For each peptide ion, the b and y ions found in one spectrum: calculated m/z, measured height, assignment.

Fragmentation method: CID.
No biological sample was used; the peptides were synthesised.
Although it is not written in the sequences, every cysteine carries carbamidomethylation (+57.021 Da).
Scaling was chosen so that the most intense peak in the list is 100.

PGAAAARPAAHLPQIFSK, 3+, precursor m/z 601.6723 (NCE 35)
1208.679	3 (y11)
1084.601	6 (b12)
1040.589	1 (y9)
971.517	6 (b11)
969.552	2 (y8)
853.478	78 (y17++)
834.458	18 (b10)
832.493	17 (y7)
828.952	18 (b17++)
824.968	48 (y16++)
789.449	48 (y15++)
785.436	18 (b16++)
763.421	5 (b9)
753.931	52 (y14++)
719.409	100 (y6)
718.412	27 (y13++)
711.902	16 (b15++)
692.384	3 (b8)
682.893	8 (y12++)
655.360	12 (b14++)
622.356	2 (y5)
595.331	11 (b7)
591.331	7 (b13++)
556.317	5 (y10++)
542.804	82 (b12++)
520.798	5 (y9++)
494.297	5 (y4)
486.262	91 (b11++)
485.279	9 (y8++)
439.230	3 (b6)
417.733	4 (b10++)
416.750	4 (y7++)
382.214	5 (b9++)
381.213	6 (y3)
368.193	5 (b5)
360.208	6 (y6++)
346.696	1 (b8++)
311.682	1 (y5++)
298.169	4 (b7++)
297.156	7 (b4)
234.145	4 (y2)
226.119	10 (b3)

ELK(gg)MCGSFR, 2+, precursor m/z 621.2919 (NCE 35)
1112.534	7 (y8)
1067.465	5 (b8)
999.450	10 (y7)
920.396	6 (b7)
833.364	2 (b6)
776.343	4 (b5)
757.312	100 (y6)
626.271	30 (y5)
556.771	8 (y8++)
534.236	12 (b8++)
500.229	94 (y7++)
485.272	40 (b3)
466.241	36 (y4)
460.702	1 (b7++)
417.186	3 (b6++)
409.219	9 (y3)
322.187	18 (y2)
313.639	1 (y5++)
243.134	5 (b2)
175.119	2 (y1)

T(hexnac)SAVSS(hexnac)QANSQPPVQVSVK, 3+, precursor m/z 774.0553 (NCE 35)
1467.645	4 (b11)
1381.743	1 (y13)
1253.685	2 (y12)
1182.648	1 (y11)
1138.511	2 (b8)
1068.605	4 (y10)
1008.516	2 (y18++)
981.573	3 (y9)
965.000	11 (y17++)
939.415	3 (b6)
929.481	1 (y16++)
879.947	7 (y15++)
853.514	100 (y8)
836.431	2 (y14++)
756.461	24 (y7)
691.375	8 (y13++)
659.409	3 (y6)
649.304	2 (b5)
627.346	4 (y12++)
591.828	3 (y11++)
562.272	2 (b4)
560.340	8 (y5)
534.806	1 (y10++)
491.290	2 (y9++)
432.282	2 (y4)
427.261	41 (y8++)
333.213	6 (y3)

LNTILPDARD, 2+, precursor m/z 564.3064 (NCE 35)
1014.521	1 (y9)
900.479	26 (y8)
799.431	18 (y7)
767.430	5 (b7)
686.347	73 (y6)
652.403	1 (b6)
573.263	81 (y5)
555.350	100 (b5)
507.764	4 (y9++)
497.788	11 (b9++)
476.210	5 (y4)
450.743	7 (y8++)
442.266	41 (b4)
361.183	26 (y3)
343.677	1 (y6++)
329.182	14 (b3)
290.146	2 (y2)
228.134	10 (b2)

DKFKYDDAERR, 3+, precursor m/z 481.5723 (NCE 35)
1112.490	3 (b9)
912.410	9 (b7)
797.383	16 (b6)
682.356	3 (b5)
646.327	3 (y5)
634.799	1 (b10++)
600.294	100 (y9++)
531.300	1 (y4)
526.760	39 (y8++)
519.293	3 (b4)
462.712	25 (y7++)
456.709	4 (b7++)
399.195	1 (b6++)
391.198	6 (b3)
381.180	4 (y6++)
331.220	4 (y2)
323.667	46 (y5++)
266.154	61 (y4++)
244.129	6 (b2)
175.119	4 (y1)
166.114	20 (y2++)

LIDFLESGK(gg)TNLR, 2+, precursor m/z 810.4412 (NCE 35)
1445.763	8 (b12)
1393.707	10 (y11)
1332.679	4 (b11)
1278.680	7 (y10)
1218.636	8 (b10)
1131.612	30 (y9)
1117.589	18 (b9)
1018.528	95 (y8)
889.485	100 (y7)
875.451	3 (b8)
818.429	2 (b7)
802.453	51 (y6)
753.899	26 (y12++)
745.432	26 (y5)
731.397	23 (b6)
723.385	3 (b12++)
697.357	44 (y11++)
666.843	4 (b11++)
639.844	24 (y10++)
609.822	2 (b10++)
602.355	14 (b5)
566.309	6 (y9++)
559.298	2 (b9++)
509.767	2 (y8++)
503.294	47 (y4)
489.271	29 (b4)
445.246	2 (y7++)
402.246	11 (y3)
342.202	14 (b3)
288.203	4 (y2)